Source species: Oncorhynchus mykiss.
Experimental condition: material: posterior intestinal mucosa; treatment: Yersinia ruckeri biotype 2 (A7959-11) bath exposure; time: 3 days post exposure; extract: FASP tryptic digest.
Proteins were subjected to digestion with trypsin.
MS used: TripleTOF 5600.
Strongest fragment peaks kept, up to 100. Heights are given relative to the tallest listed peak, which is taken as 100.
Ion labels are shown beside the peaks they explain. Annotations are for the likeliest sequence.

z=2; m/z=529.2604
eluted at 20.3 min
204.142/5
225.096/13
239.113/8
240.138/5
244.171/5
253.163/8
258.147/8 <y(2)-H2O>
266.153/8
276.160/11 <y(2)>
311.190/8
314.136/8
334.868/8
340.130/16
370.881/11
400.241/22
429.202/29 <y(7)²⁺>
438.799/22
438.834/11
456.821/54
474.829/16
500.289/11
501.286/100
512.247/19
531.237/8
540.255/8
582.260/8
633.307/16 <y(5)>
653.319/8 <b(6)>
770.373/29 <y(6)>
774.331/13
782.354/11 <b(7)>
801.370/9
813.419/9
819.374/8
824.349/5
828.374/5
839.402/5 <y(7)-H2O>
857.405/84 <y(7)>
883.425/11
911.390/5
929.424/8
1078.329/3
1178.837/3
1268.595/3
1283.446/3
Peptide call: SISHDIEEK
Confidence: 0.98
Chemical formula: C44H72N12O18
Calculated mass: 1056.5088 Da
Precursor error: -2.4 ppm
Explained intensity: 30%
Bond coverage: 5 of 8
Order not shown by the fragments: S1-I2, D5-I6, E8-K9